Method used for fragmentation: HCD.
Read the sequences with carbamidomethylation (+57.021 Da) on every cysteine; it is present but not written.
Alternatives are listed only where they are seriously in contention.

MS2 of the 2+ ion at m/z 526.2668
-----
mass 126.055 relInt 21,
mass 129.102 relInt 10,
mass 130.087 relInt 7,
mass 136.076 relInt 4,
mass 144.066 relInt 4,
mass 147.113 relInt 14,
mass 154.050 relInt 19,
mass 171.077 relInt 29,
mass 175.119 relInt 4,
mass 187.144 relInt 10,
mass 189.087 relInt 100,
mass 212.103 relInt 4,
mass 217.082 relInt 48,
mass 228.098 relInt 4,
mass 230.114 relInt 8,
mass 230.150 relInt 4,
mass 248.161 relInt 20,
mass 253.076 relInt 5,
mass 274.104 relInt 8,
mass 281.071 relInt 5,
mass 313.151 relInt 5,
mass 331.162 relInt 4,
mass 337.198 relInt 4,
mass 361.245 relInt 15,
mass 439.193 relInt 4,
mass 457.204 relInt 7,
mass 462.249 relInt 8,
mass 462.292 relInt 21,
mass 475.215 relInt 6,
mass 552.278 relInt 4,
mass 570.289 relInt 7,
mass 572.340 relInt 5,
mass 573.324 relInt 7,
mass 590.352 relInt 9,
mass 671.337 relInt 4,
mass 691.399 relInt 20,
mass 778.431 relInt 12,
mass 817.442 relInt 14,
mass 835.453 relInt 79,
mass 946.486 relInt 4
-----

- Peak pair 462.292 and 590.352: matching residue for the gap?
  The spacing of 128.060 matches glutamine (Q), whose residue mass is 128.059.

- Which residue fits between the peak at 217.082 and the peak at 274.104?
  Gap of 57.022 observed, consistent with residue mass 57.021 for glycine (G).

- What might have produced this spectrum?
  SEGSTQTLTK, very strong, 99%

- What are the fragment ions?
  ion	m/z
y(1)-H2O	129.10
y(1)-NH3	130.09
y(1)	147.11
a(2)	189.09
int. TQ-H2O	212.10
b(2)	217.08
int. TQ	230.11
y(2)-H2O	230.15
y(2)	248.16
b(3)	274.10
int. TQT-H2O	313.15
int. TQT	331.16
y(6)-H2O++	337.20
y(3)	361.25
y(4)	462.29
y(5)-H2O	572.34
y(5)-NH3	573.32
y(5)	590.35
y(6)	691.40
y(7)	778.43
y(8)-H2O	817.44
y(8)	835.45
y(9)-H2O	946.49